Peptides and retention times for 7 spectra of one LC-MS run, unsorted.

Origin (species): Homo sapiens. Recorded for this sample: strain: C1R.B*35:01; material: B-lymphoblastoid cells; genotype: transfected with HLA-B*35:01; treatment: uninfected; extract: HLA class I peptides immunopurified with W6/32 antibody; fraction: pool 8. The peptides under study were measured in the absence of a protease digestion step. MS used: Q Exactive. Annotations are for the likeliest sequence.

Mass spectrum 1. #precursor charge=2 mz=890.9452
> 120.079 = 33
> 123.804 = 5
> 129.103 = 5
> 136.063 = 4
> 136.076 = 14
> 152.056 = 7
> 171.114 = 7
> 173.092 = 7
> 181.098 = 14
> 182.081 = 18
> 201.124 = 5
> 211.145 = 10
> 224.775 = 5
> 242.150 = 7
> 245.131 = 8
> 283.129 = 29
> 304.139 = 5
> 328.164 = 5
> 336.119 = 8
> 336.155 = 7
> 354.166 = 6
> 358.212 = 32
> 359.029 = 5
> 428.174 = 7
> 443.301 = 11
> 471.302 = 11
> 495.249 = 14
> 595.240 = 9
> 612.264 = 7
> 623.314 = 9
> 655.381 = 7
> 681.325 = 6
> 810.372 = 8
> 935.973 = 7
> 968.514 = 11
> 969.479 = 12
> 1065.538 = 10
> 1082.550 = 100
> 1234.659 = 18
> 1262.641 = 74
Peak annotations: 182.081 [y1 +Y], 283.129 [y2 +T], 354.166 [y3 +A], 211.145 [b2 +LP], 358.212 [b3 +F], 471.302 [b4 +L], 655.381 [b6 +PS], 968.514 [b9 +PDT], 1082.550 [b10 +N], 336.155 [y3-H2O], 681.325 [y6-H2O], 1065.538 [b10-NH3], 1262.641 [b12-H2O], 443.301 [a4], 173.092 [int(AT)], 612.264 [int(PSPDTN)], 120.079 [immonium F], 136.076 [immonium Y]
Best candidate: LPFLPSPDTNPTFATY
Confidence: 99%
Other possibilities: n/a
RT: 76.5 min

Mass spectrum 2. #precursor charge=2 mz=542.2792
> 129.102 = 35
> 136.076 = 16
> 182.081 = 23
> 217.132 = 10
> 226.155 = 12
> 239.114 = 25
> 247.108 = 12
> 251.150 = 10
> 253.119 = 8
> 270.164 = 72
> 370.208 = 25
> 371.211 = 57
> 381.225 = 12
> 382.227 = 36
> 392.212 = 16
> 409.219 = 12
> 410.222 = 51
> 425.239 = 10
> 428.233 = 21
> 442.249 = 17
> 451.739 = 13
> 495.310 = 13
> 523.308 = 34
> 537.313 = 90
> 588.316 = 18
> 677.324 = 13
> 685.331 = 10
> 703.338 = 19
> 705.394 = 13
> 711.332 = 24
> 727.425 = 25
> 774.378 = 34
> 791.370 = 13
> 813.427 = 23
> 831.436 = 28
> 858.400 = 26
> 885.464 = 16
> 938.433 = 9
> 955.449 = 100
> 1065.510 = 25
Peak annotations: 182.081 [y1 +Y], 253.119 [y2 +A], 711.332 [y6], 858.400 [y7 +F], 955.449 [y8 +P], 226.155 [b2 +KP], 588.316 [b5 +FTN], 831.436 [b7 +KD], 451.739 [b8 2+ +A], 938.433 [y8-NH3], 813.427 [b7-H2O], 703.338 [int(PFTNKD)], 136.076 [immonium Y]
Best candidate: KPFTNKDAY
Confidence: 99%
Other possibilities: n/a
RT: 22.5 min

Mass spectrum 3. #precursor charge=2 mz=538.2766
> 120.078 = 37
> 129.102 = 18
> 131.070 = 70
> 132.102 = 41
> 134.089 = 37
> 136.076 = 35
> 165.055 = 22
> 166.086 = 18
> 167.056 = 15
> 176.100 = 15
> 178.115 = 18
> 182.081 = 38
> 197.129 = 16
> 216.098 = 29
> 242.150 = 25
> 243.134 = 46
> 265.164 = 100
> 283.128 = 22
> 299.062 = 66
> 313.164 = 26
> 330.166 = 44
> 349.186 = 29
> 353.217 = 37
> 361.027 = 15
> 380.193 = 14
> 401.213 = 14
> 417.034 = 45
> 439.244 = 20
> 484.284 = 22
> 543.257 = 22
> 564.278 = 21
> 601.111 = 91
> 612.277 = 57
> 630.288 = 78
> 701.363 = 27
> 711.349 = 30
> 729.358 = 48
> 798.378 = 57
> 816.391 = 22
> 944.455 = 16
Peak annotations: 132.102 [y1 +L], 543.257 [b5], 630.288 [b6 +S], 729.358 [b7 +V], 816.391 [b8 +S], 944.455 [b9 +Q], 242.150 [y2-H2O], 243.134 [y2-NH3], 330.166 [y3-NH3], 612.277 [b6-H2O], 711.349 [b7-H2O], 798.378 [b8-H2O], 701.363 [a7]
Best candidate: FPSPNSVSQL
Confidence: 98%
Other possibilities: n/a
RT: 55.1 min

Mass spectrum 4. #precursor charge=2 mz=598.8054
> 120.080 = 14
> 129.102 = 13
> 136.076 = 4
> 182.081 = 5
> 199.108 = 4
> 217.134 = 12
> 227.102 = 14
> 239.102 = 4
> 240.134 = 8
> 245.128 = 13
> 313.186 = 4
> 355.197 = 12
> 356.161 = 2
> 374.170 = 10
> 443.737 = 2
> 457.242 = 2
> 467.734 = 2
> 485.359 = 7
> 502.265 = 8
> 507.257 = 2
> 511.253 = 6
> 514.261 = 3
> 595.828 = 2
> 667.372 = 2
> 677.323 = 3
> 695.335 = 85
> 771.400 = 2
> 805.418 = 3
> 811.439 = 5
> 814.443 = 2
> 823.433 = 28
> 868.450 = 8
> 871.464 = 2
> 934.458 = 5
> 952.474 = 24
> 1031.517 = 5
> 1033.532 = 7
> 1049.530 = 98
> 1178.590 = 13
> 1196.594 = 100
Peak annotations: 182.081 [y1 +Y], 239.102 [y2 +G], 511.253 [y5 +KGS], 695.335 [y7 +PS], 823.433 [y8 +K], 952.474 [y9 +E], 1049.530 [y10 +P], 245.128 [b2 +FP], 374.170 [b3 +E], 502.265 [b4 +K], 814.443 [b7 +PSK], 871.464 [b8 +G], 677.323 [y7-H2O], 805.418 [y8-H2O], 934.458 [y9-H2O], 467.734 [y9-H2O 2+], 1031.517 [y10-H2O], 356.161 [b3-H2O], 217.134 [a2], 1196.594 [precursor], 199.108 [int(PE-CO)], 227.102 [int(PE)], 313.186 [int(KPS)], 355.197 [int(PEK)], 457.242 [int(PSKGS)], 514.261 [int(PSKGSG)], 667.372 [int(PEKPSK)], 120.080 [immonium F], 136.076 [immonium Y]
Best candidate: FPEKPSKGSGY
Confidence: 99%
Other possibilities: n/a
RT: 23.7 min

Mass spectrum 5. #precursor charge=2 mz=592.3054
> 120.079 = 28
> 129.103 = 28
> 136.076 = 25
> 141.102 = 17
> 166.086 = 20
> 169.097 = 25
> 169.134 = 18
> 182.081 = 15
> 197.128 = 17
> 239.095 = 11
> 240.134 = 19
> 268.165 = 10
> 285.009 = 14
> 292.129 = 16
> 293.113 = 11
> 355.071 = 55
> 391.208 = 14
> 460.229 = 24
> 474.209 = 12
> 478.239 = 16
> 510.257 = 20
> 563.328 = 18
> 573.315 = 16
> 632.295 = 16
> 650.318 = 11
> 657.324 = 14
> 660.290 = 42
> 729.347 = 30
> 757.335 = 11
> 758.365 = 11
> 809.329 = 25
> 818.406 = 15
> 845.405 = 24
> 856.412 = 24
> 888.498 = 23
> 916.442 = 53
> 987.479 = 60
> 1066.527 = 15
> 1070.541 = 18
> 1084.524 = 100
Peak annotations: 166.086 [y1 +F], 510.257 [y4 +KDT], 657.324 [y5 +F], 758.365 [y6 +T], 845.405 [y7 +S], 916.442 [y8 +A], 987.479 [y9 +A], 1084.524 [y10 +P], 197.128 [b2 +VP], 268.165 [b3 +A], 1066.527 [y10-H2O], 169.134 [a2], 141.102 [int(PA-CO)], 169.097 [int(PA)], 240.134 [int(PAA)], 120.079 [immonium F]
Best candidate: VPAASTFKDTF
Confidence: 99%
Other possibilities: n/a
RT: 44.0 min

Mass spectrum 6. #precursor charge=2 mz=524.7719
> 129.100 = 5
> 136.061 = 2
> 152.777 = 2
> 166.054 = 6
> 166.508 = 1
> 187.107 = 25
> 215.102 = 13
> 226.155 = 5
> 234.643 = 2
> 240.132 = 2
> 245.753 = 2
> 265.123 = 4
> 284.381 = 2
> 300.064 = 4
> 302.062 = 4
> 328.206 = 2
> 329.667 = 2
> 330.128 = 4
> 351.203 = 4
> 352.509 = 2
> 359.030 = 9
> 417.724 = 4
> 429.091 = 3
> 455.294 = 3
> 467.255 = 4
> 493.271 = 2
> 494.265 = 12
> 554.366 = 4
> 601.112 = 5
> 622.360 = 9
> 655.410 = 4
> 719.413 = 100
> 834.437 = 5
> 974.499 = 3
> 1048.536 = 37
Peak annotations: 166.054 [y1 +M(+15.99)], 265.123 [y2 +V], 494.265 [y4 +TK], 622.360 [y5 +K], 719.413 [y6 +P], 834.437 [y7 +D], 417.724 [y7 2+], 467.255 [y8 2+ +V], 215.102 [b2 +DV], 330.128 [b3 +D], 655.410 [y6-CH4SO], 351.203 [y6-H2O 2+], 187.107 [a2], 1048.536 [precursor], 226.155 [int(PK)], 455.294 [int(PKTK)], 554.366 [int(PKTKV)]
Best candidate: DVDPKTKVM(+15.99)
Confidence: 99%
Other possibilities: n/a
RT: 20.0 min

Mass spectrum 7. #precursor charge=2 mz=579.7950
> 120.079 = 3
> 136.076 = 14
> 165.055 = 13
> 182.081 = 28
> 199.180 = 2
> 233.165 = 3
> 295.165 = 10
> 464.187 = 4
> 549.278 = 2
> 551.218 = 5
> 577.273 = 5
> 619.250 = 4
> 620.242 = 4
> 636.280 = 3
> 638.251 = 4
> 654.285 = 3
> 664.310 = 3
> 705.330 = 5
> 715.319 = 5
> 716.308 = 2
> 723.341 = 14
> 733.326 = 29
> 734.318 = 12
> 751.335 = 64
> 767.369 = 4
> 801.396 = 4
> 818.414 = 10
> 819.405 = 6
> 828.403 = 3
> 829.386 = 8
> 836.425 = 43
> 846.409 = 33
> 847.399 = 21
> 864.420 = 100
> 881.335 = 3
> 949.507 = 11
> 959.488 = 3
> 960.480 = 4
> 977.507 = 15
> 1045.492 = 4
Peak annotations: 182.081 [y1 +Y], 295.165 [y2 +I], 1045.492 [y9], 577.273 [b5], 664.310 [b6 +S], 751.335 [b7 +S], 864.420 [b8 +L], 977.507 [b9 +I], 733.326 [b7-H2O], 846.409 [b8-H2O], 847.399 [b8-NH3], 959.488 [b9-H2O], 960.480 [b9-NH3], 549.278 [a5], 723.341 [a7], 836.425 [a8], 949.507 [a9], 464.187 [int(PDNH)], 551.218 [int(PDNHS)], 638.251 [int(PDNHSS)], 136.076 [immonium Y]
Best candidate: LPDNHSSLIY
Confidence: 99%
Other possibilities: n/a
RT: 43.3 min